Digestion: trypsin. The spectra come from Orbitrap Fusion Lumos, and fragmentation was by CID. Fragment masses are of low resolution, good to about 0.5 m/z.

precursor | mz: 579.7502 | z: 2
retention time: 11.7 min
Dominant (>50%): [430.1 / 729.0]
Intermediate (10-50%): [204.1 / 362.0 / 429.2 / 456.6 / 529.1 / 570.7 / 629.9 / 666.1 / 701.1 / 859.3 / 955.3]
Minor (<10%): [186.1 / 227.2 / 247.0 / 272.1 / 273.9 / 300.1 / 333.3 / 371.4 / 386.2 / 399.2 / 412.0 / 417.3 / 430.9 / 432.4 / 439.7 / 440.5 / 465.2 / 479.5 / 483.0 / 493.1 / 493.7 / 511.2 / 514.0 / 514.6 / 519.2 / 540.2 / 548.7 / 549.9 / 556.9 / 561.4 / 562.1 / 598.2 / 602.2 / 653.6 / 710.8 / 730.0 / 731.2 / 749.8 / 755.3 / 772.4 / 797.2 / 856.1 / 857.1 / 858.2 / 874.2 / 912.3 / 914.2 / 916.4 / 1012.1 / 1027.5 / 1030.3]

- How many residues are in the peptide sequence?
  The peptide has 10 residues.

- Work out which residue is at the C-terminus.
  Lysine (K)

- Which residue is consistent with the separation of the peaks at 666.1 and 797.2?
  Difference 131.1, in line with methionine (M) (residue mass 131.0).

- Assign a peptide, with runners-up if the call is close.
  - MDDMHVPEGK 0.99

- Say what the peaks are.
  y2 at 204.1; b2 at 247.0; b3 at 362.0; y4-H2O at 412.0; y4 at 430.1; y8++ at 456.6; b4 at 493.1; y5-H2O at 511.2; y9++ at 514.0; y5 at 529.1; prec-H2O++ at 570.7; b5 at 629.9; y6 at 666.1; a6 at 701.1; b6 at 729.0; b6 M+1 at 730.0; y7 at 797.2; y8 at 912.3; b8 at 955.3